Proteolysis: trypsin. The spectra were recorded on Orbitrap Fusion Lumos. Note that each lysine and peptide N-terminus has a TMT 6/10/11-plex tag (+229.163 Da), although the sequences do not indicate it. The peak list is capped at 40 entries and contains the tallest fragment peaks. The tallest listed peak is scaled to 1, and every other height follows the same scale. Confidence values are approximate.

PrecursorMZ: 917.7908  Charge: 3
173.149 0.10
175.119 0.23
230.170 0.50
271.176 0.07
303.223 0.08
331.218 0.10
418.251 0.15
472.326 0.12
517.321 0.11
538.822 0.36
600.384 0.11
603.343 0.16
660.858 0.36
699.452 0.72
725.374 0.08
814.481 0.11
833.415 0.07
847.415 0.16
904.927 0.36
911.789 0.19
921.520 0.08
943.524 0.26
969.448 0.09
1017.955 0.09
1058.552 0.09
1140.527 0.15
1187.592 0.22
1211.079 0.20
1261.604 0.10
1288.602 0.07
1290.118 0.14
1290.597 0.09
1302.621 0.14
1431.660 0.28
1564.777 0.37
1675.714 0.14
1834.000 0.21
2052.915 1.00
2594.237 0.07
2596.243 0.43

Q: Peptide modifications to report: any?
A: None.

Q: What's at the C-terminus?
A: Arginine [R].

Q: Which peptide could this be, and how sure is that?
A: TSVSKDEDEDEDEDVQAILR (99%)

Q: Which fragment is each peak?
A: 175.119 y1 +R, 472.326 y4 +AIL, 600.384 y5 +Q, 699.452 y6 +V, 814.481 y7 +D, 943.524 y8 +E, 1058.552 y9 +D, 1187.592 y10 +E, 1302.621 y11 +D, 1431.660 y12 +E, 1211.079 y19++, 331.218 b1 +T, 418.251 b2 +S, 517.321 b3 +V, 538.822 b6++ +SKD, 603.343 b7++ +E, 660.858 b8++ +D, 725.374 b9++ +E, 1564.777 b10 +D, 847.415 b11++ +E, 904.927 b12++ +D, 969.448 b13++ +E, 2052.915 b14 +D, 1140.527 b16++ +VQ, 271.176 y2-NH3, 1017.955 b14-H2O++, 303.223 a1, 911.789 prec-H2O+++, 230.170 intact tag

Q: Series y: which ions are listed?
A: y1, y4, y5, y6, y7, y8, y9, y10, y11, y12 and y19.

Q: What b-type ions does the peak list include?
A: b1, b2, b3, b6, b7, b8, b9, b10, b11, b12, b13, b14 and b16.

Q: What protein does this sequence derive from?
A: Ladinin 1 (A0A8C0QCZ5), residues 227 to 246 (other genes whose proteins hold it: 7).